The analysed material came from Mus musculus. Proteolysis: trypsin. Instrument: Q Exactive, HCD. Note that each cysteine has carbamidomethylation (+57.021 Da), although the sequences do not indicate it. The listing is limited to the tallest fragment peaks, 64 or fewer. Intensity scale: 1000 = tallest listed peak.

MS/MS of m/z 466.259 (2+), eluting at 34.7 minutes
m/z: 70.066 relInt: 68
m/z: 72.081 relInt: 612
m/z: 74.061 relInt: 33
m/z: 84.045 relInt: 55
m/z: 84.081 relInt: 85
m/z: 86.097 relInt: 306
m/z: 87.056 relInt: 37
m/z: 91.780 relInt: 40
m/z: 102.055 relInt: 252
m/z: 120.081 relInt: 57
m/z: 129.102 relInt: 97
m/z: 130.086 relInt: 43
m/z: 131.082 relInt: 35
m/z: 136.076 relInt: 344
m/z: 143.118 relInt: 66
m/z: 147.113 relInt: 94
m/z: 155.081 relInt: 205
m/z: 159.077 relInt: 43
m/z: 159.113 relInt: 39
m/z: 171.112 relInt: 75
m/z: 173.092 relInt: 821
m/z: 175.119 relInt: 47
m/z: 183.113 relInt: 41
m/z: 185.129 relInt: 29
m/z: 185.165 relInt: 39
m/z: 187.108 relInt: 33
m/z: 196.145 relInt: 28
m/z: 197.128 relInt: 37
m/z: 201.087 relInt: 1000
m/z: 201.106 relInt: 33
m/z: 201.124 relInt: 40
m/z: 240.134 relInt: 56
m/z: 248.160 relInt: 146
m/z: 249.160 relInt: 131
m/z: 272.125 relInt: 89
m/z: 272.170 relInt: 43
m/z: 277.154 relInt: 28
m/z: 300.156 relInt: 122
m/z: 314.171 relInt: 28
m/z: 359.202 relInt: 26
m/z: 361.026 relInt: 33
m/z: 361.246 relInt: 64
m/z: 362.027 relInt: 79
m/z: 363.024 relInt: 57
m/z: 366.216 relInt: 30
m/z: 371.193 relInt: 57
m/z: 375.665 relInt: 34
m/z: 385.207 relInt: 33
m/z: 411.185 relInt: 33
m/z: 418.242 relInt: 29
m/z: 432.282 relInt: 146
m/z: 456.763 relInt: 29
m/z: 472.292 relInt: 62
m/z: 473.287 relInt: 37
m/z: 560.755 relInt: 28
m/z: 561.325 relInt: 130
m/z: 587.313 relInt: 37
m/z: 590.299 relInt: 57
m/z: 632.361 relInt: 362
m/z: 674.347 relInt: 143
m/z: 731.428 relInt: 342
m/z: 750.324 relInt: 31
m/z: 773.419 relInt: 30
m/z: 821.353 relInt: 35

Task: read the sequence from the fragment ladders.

Precursor m/z 466.259 at 2+ works out to 930.503 Da neutral mass.

y ions: C-terminus first, starting mass water plus a proton (19.018):
y1 147.113: +128.095 = K
y2 248.160: +101.047 = T
y3 361.246: +113.086 = L/I
y4 432.282: +71.036 = A
y5 561.325: +129.043 = E
y6 632.361: +71.036 = A
y7 731.428: +99.067 = V
How far from the last y ion to MH+? 200.08 = possibly A + E (order not shown)

b ladder, read from the N-terminal end, beginning with a proton (1.007):
b2 201.087: +200.080 = possibly A + E (order not shown)
b3 300.156: +99.069 = V
b4 371.193: +71.037 = A

So far the sequence reads <200.080>VAEALTK, with masses in place of the unread parts. I and L are not distinguished.

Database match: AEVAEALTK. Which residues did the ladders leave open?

200.080 Da is AE, whose residues add up to 200.080.
Peptide mass: 930.502 Da (calculated).

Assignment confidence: very high
Interpreted peaks: 147.113 y1 +K; 248.160 y2 +T; 361.246 y3 +L; 432.282 y4 +A; 561.325 y5 +E; 632.361 y6 +A; 731.428 y7 +V; 366.216 y7++; 201.087 b2 +AE; 300.156 b3 +V; 371.193 b4 +A; 129.102 y1-H2O; 130.086 y1-NH3; 173.092 a2; 143.118 internal VA-CO; 171.112 internal VA; 185.129 internal AL; 272.125 internal AEA; 314.171 internal EAL; 385.207 internal AEAL; 72.081 V immonium; 74.061 T immonium; 84.045 E-H2O immonium; 84.081 K-NH3 immonium; 86.097 L/I immonium; 102.055 E immonium